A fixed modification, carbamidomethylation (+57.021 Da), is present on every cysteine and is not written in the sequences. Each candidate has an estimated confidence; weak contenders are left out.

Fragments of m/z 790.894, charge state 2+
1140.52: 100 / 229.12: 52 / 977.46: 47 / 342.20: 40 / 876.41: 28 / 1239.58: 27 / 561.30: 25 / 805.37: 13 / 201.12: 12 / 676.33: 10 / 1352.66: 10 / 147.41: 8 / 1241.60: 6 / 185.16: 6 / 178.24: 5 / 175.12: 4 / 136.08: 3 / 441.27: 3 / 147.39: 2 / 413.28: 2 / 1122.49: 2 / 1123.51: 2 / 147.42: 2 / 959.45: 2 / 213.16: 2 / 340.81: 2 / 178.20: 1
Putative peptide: VELVYTAEDGTVER
Est. probability: 99%
Formula: C68H109N17O26
Theoretical neutral mass: 1579.7730 Da
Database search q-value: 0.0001
Protein match: Isocitrate dehydrogenase [NADP] (LOC113492710, A0A7E5VCU5)
Residues: 178-191
Precursor neutral mass: 1579.773 Da
Residues the ladder does not order: V1-E2, G10-E13
What each peak is: 175.12 -> y1, 561.30 -> y5, 676.33 -> y6, 805.37 -> y7, 876.41 -> y8, 977.46 -> y9, 1140.52 -> y10, 1239.58 -> y11, 1352.66 -> y12, 229.12 -> b2, 342.20 -> b3, 441.27 -> b4, 959.45 -> y9-H2O, 201.12 -> a2, 413.28 -> a4, 185.16 -> internal-LV-CO, 213.16 -> internal-LV, 136.08 -> Y immonium

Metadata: The study covers Spodoptera frugiperda and Trichoplusia ni. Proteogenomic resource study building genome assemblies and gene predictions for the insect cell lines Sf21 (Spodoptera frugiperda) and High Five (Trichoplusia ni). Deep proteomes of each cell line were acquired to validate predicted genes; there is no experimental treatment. Sample details: strain: High Five; material: cells; extract: tryptic peptides, high pH reversed-phase prefractionated; method: MaxQuant Andromeda peak list, HCD FTMS. Digestion was done with trypsin. Multiply charged fragments may be listed at their singly charged m/z, since the data were charge-deconvoluted.